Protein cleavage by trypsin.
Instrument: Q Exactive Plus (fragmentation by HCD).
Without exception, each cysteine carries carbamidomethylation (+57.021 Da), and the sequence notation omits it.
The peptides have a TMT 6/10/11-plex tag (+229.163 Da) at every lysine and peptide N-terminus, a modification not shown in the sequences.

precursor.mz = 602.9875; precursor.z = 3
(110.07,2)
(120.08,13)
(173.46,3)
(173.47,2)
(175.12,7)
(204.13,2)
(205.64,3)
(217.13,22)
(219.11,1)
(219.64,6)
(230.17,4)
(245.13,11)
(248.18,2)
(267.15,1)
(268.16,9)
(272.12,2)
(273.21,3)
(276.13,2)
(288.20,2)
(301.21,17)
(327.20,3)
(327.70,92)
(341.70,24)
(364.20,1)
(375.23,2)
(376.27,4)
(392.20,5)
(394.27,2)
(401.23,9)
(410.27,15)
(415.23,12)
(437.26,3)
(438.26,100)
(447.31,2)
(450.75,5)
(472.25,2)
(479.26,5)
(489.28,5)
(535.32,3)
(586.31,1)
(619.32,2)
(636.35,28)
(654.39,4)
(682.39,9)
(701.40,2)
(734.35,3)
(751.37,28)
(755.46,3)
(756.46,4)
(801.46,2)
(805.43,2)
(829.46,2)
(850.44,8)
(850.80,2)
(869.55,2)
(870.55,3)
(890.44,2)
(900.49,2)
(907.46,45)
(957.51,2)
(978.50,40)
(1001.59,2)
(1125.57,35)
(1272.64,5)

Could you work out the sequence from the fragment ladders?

Since the precursor at m/z 602.9875 has charge 3+, its neutral mass is 1805.941 Da.

y ions, from the C-terminus, starting at water plus a proton (19.018):
y1 175.12: +156.10 = R
y2 288.20: +113.08 = L/I
y3 375.23: +87.03 = S
y4 489.28: +114.05 = N
y5 636.35: +147.07 = F
y6 751.37: +115.02 = D
y7 850.44: +99.07 = V
y8 907.46: +57.02 = G
y9 978.50: +71.04 = A
y10 1125.57: +147.07 = F
y11 1272.64: +147.07 = F
MH+ exceeds the last y ion by 534.31, corresponding to a stretch that the mass alone does not identify

b ions: N-terminus first, starting mass one proton (1.007):
b1 301.21: +300.20 = A with the terminal +229.16
b2 438.26: +137.05 = H
b3 535.32: +97.06 = P
b4 682.39: +147.07 = F
b5 829.46: +147.07 = F
b6 900.49: +71.03 = A
b7 957.51: +57.02 = G

matched_peptide = AHPFFAGVDFNSLR; calculated_mass = 1805.942 Da. The masses do not tell L from I, so that choice is not read from the ladders.

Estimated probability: 99%
Fragment assignments:
110.07  imm. H
120.08  imm. F
175.12  y1
217.13  internal-PF-28
219.11  internal-FA
219.64  b2^2
230.17  whole tag
245.13  internal-PF
268.16  b3^2
272.12  internal-GVD
273.21  a1
276.13  internal-FAG
288.20  y2
301.21  b1
341.70  b4^2
375.23  y3
392.20  internal-PFF
410.27  a2
415.23  b5^2
438.26  b2
450.75  b6^2
472.25  y4-17
479.26  b7^2
489.28  y4
535.32  b3
586.31  b9^2
619.32  y5-17
636.35  y5
654.39  a4
682.39  b4
734.35  y6-17
751.37  y6
801.46  a5
829.46  b5
850.44  y7
890.44  y8-17
900.49  b6
907.46  y8
957.51  b7
978.50  y9
1125.57  y10
1272.64  y11